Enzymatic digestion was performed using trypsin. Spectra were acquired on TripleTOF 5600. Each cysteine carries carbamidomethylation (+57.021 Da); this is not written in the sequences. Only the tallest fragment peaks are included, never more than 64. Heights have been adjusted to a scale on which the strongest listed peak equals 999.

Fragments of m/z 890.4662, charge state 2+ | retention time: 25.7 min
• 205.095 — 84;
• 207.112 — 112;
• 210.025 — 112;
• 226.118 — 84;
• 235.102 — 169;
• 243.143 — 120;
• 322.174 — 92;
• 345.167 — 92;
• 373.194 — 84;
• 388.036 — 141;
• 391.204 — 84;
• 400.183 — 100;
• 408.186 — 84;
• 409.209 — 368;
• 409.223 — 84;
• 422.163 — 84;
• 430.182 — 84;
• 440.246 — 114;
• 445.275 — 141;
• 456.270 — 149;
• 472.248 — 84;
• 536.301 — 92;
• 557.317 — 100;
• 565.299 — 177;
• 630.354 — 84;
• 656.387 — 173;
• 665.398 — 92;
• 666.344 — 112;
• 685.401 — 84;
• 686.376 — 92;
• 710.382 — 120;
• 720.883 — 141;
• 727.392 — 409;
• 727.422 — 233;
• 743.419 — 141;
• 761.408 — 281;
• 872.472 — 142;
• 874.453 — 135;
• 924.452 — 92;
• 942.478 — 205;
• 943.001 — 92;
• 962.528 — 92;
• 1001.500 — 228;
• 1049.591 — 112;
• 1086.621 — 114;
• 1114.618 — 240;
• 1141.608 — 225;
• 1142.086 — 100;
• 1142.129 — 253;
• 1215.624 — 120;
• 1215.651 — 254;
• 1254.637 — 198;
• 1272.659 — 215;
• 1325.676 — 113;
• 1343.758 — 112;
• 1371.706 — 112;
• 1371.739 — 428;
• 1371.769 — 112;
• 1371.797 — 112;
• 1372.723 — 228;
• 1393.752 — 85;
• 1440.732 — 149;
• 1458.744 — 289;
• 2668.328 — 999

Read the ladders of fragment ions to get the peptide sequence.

The precursor has m/z 890.4662 and charge 2+, which gives a neutral mass of 1778.918 Da.

Stepping through the y ions from the C-terminus, beginning from water plus a proton (19.018):
y? 322.174: +303.156 = a gap, perhaps F + R, or M(+15.99) + R
y? 409.209: +87.035 = S
y? 565.299: +156.090 = a gap, perhaps R, or G + V
y? 666.344: +101.045 = T
Gap from the last y ion to MH+: 1113.58 = a stretch that the mass alone does not identify

b-ion series, N-terminus onward, starting at 1.007 (a proton):
b? 456.270: +455.263 = a stretch that the mass alone does not identify
b? 557.317: +101.047 = T
b? 656.387: +99.070 = V
b? 743.419: +87.032 = S
b? 872.472: +129.053 = E
b? 1001.500: +129.028 = E
b? 1215.624: +214.124 = a gap, perhaps L/I + T
b? 1272.659: +57.035 = G
b? 1371.739: +99.080 = V

Across the two ladders, b 1001.500 to the complement of y 666.344: 113.09 = L/I

Result: [455.263]TVSEELTGVS[303.156], incomplete where a mass is shown. Any L could be I.

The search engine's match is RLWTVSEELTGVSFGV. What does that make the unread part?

The gap of 455.263 is RLW, calculated 455.264.
The gap of 303.156 is FGV, calculated 303.158.
Total: 1778.920 Da calculated, 1778.918 Da from the precursor.

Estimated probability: 0.99
Fragment assignments: b12 = 1371.739, y4 = 409.209, b13 = 1458.744, y8-H2O = 761.408, b8 = 1001.500, b12 iso1 = 1372.723, b11 = 1272.659, b11-H2O = 1254.637, y6 = 565.299, b5 = 656.387, b3 = 456.270, b13-H2O = 1440.732, b7 = 872.472, b13-H2O 2+ = 720.883, b6 = 743.419, b10 = 1215.624, y7 = 666.344, b4 = 557.317, b12 2+ = 686.376, y3 = 322.174, y4-H2O = 391.204